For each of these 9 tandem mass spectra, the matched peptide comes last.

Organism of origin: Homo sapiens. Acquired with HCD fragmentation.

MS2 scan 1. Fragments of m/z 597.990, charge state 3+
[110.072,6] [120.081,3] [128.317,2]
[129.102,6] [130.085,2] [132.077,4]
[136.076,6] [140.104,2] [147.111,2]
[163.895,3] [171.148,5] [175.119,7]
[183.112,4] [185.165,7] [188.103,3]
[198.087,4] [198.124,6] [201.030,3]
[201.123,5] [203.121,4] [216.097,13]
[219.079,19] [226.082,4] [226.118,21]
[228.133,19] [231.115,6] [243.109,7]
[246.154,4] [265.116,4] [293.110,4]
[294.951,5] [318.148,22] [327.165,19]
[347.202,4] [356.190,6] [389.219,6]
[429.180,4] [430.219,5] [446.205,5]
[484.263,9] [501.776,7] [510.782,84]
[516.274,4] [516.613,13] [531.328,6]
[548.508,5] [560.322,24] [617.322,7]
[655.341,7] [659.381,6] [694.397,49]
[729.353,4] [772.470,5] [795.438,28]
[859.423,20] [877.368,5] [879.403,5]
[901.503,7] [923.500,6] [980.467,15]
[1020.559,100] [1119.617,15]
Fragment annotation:
1020.559 y9
510.782 y9 2+
694.397 y6
795.438 y7
560.322 y10 2+
318.148 int SMV
226.118 int PQ
219.079 int SM
228.133 b2
327.165 int PQT
1119.617 y10
216.097 int QS
484.263 y4
501.776 y9-H2O 2+
243.109 int NQ
175.119 y1
356.190 b3
231.115 int MV
198.124 int PQ-CO
389.219 y7-H2O 2+
923.500 y8
110.072 immonium H
446.205 int QSMV
246.154 y2
347.202 y3
203.121 int MV-CO
198.087 int QS-H2O
188.103 int QS-CO
Leading candidate: INQSMVVPQTPLHTAR 0.99
Protein match: MAP kinase-activated protein kinase 3 (MAPKAPK3, Q16644)

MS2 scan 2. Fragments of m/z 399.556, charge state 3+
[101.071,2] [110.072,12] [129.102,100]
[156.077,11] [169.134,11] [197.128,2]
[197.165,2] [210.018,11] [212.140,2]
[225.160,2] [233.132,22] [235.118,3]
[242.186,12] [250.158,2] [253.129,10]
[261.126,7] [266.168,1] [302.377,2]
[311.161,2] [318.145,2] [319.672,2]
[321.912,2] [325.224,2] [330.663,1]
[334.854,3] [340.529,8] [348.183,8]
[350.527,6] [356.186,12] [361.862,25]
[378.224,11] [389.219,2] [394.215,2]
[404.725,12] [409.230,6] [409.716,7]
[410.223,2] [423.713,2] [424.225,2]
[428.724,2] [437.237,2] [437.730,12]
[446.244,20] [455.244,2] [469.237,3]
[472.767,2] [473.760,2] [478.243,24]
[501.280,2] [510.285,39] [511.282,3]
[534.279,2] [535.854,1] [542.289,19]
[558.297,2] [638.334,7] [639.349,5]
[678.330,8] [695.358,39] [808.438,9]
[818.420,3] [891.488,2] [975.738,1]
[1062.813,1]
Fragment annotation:
695.358 y6
361.862 y9 3+
478.243 y8 2+
233.132 int M(ox)L-CO
446.244 y8-CH4SO 2+
542.289 y9 2+
242.186 b2
404.725 y7 2+
110.072 immonium H
156.077 y1
378.224 prec-CH4SO 3+
253.129 y2
808.438 y7
348.183 y6 2+
678.330 y6-NH3
261.126 int M(ox)L
638.334 y5
409.230 y3
235.118 y2-H2O
469.237 y8-H2O 2+
389.219 b3
319.672 y5 2+
311.161 y5-NH3 2+
225.160 b2-NH3
325.224 b3-CH4SO
101.071 immonium Q
472.767 b8 2+
Leading candidate: LKM(ox)LGQTRPH 0.99
Protein match: Focal adhesion kinase 1 (PTK2, Q05397)

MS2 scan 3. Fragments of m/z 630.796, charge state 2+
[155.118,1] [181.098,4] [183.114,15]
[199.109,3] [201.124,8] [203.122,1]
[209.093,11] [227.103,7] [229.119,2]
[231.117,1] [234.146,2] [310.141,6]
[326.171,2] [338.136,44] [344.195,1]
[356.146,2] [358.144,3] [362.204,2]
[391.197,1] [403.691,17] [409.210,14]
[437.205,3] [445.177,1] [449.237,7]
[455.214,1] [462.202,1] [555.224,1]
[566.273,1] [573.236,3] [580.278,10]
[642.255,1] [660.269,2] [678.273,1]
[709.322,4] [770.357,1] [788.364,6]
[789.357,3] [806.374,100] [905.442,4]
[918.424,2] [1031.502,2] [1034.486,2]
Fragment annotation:
806.374 y7
338.136 b3-H2O
403.691 y7 2+
209.093 b2-H2O
580.278 y5
201.124 int EV-CO
449.237 y4
227.103 b2
788.364 y7-H2O
709.322 y6
905.442 y8
199.109 a2
437.205 b4-H2O
573.236 int PEMSQ
358.144 int PEM
234.146 y2
229.119 int EV
1034.486 y9
660.269 int PEMSQS
356.146 b3
362.204 y3
326.171 int PEV
455.214 b4
566.273 y10 2+
445.177 int PEMS
344.195 y3-H2O
Leading candidate: EPEVPEMSQSK 0.99
Protein match: Uncharacterized protein C1orf87 (C1orf87, Q8N0U7)

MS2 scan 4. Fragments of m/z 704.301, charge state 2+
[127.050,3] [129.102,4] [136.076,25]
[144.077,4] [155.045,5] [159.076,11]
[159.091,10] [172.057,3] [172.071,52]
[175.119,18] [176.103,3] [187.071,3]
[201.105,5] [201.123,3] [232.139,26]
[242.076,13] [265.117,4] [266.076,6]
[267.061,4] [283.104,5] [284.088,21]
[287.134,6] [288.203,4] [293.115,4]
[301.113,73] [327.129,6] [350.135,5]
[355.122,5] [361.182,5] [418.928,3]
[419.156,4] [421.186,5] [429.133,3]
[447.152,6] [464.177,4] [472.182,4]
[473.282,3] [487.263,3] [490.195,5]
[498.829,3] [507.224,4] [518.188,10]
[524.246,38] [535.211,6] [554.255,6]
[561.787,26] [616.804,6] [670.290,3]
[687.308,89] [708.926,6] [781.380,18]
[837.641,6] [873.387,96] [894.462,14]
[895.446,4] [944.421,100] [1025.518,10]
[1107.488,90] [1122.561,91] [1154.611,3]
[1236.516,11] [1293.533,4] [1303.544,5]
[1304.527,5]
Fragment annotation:
944.421 y7
873.387 y6
1107.488 y8
687.308 y5
301.113 b3
172.071 b2
524.246 y4
232.139 y2
136.076 immonium Y
284.088 b3-NH3
175.119 y1
159.076 int GE-CO
159.091 immonium W
518.188 b5-NH3
535.211 b5
447.152 b4-NH3
155.045 b2-NH3
421.186 int YAW
361.182 y3
350.135 int GEY
283.104 b3-H2O
144.077 a2
464.177 b4
293.115 int EY
507.224 y4-NH3
265.117 int EY-CO
187.071 int GE
Leading candidate: NGEYAWYYEGR 0.99
Protein match: E3 ubiquitin-protein ligase RNF146 (RNF146, Q9NTX7)

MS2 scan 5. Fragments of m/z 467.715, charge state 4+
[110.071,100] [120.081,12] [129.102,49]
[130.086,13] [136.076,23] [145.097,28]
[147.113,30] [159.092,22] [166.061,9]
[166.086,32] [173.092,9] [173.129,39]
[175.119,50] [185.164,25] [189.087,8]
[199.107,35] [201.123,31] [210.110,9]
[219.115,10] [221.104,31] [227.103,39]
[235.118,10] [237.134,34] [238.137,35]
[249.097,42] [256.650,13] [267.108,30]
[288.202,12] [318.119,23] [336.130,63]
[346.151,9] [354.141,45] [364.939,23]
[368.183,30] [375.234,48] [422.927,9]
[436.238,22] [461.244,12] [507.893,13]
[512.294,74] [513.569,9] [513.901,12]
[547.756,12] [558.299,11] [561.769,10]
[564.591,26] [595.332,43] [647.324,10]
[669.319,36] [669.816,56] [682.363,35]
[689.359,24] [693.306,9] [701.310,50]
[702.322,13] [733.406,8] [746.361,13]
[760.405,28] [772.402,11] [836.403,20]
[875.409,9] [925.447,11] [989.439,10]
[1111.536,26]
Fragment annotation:
110.071 immonium H
512.294 y4
336.130 int SEH-H2O
669.816 y11-CH4SO 2+ isotope
175.119 y1
701.310 y11 2+
375.234 y3
354.141 int SEH
595.332 y5-CH4SO
173.129 a2
669.319 y11-CH4SO 2+
682.363 y6-CH4SO
201.123 b2
159.092 immonium W
256.650 y4 2+
746.361 y6
288.202 y2
513.901 y12 3+ isotope
925.447 y8-CH4SO
989.439 y8
875.409 y7
513.569 y12 3+
Leading candidate: LSEHPEWNESM(ox)HSLR 0.99
Protein match: Soluble calcium-activated nucleotidase 1 (CANT1, Q8WVQ1)

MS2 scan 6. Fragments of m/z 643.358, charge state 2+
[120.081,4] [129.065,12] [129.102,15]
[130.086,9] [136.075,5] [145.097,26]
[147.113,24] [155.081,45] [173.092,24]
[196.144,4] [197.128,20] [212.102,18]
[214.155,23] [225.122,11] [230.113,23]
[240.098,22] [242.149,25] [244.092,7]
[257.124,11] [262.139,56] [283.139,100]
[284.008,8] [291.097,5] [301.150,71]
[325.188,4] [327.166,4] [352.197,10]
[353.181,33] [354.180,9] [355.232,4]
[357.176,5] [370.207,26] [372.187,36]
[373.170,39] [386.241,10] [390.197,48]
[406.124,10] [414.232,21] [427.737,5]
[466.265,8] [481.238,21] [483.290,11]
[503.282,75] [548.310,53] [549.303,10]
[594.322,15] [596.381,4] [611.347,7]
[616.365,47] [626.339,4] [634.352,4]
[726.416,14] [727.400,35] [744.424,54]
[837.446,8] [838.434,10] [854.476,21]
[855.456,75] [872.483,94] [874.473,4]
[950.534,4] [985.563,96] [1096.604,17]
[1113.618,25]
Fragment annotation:
283.139 b3-H2O
985.563 y8
872.483 y7
855.456 y7-NH3
503.282 y4
301.150 b3
262.139 y2
744.424 y6
548.310 y9-H2O 2+
390.197 y3
616.365 y5
155.081 b2-H2O
373.170 y3-NH3
372.187 y3-H2O
727.400 y6-NH3
370.207 int QIQ
145.097 a2
1113.618 y9
242.149 int QI
147.113 y1
173.092 b2
230.113 int TQ
214.155 int QI-CO
854.476 y7-H2O
414.232 b4
212.102 int TQ-H2O
1096.604 y9-NH3
129.102 y1-H2O
726.416 y6-H2O
257.124 int QQ
483.290 int IQQL
386.241 a4
130.086 y1-NH3
244.092 int QD
357.176 int LQD
427.737 y7-H2O 2+
634.352 prec-H2O 2+
355.232 int QLL
Leading candidate: ATQIQQLLQDK 0.99
Protein match: Vam6/Vps39-like protein (VPS39, Q96JC1)

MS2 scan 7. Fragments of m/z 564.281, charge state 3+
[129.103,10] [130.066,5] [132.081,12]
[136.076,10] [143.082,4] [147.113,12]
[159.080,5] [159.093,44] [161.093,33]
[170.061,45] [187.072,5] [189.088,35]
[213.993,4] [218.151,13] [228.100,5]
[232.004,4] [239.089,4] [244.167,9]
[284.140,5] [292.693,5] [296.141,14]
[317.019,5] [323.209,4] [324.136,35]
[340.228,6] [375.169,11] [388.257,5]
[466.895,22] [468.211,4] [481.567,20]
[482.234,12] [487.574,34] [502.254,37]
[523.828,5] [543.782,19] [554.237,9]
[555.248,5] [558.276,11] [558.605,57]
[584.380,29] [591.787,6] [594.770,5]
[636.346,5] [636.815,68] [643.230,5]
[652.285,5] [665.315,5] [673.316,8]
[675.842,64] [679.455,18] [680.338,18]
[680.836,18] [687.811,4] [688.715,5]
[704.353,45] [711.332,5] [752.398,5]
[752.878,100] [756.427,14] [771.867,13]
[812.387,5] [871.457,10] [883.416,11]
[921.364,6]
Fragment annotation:
752.878 y16 2+
675.842 y14 2+
558.605 prec-NH3 3+
704.353 y15 2+
159.093 immonium W
502.254 y16 3+
584.380 y6
756.427 y8
218.151 y2
147.113 y1
375.169 b7 2+
558.276 prec-H2O 3+
871.457 y9
129.103 y1-H2O
554.237 b11 2+
244.167 y5 2+
292.693 y6 2+
388.257 y4
284.140 b2
652.285 b13 2+
187.072 int AN(deam)
687.811 b14 2+
468.211 b9 2+
Leading candidate: WPGPSSHAN(deam)GDPVAVAK 0.99
Protein match: Break repair meiotic recombinase recruitment factor 1 (BRME1, Q0VDD7)

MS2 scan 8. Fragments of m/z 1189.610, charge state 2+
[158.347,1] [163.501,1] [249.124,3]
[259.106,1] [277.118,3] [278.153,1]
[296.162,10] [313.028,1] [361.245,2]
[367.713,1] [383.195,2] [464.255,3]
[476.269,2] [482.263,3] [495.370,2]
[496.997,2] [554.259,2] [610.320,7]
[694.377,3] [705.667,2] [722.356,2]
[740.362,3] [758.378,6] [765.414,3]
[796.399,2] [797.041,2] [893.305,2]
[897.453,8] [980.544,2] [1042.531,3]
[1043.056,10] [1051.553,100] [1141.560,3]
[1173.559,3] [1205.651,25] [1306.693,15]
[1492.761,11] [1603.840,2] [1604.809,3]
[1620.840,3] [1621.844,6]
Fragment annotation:
1051.553 y19 2+
1205.651 y11
1306.693 y12
1492.761 y13
296.162 int PPT
610.320 int PPTSVQ
758.378 b7
482.263 int PPTSV
277.118 b2
694.377 y6
740.362 b7-H2O
1620.840 y14
765.414 y7
1042.531 y19-H2O 2+
249.124 a2
1173.559 b10
361.245 y3
476.269 y4
554.259 b5-H2O
383.195 int PPTS
278.153 int PPT-H2O
259.106 b2-H2O
Leading candidate: EFPPTSVQWTPETLAAFDLTK 0.90
Protein match: BRO1 domain-containing protein BROX (BROX, Q5VW32)

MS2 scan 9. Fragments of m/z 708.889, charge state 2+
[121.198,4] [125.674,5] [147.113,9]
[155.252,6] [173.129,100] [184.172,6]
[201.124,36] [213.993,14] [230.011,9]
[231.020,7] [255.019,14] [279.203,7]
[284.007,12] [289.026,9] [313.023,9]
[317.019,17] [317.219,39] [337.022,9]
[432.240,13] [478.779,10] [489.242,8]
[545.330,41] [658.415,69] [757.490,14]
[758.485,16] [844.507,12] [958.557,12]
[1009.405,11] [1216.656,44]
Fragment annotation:
173.129 a2
658.415 y6
1216.656 y12
545.330 y5
317.219 y3
201.124 b2
757.490 y7
958.557 y9
147.113 y1
Leading candidate: SLGSNNSVILDGLK 0.99
Protein match: Storkhead-box protein 1 (STOX1, Q6ZVD7)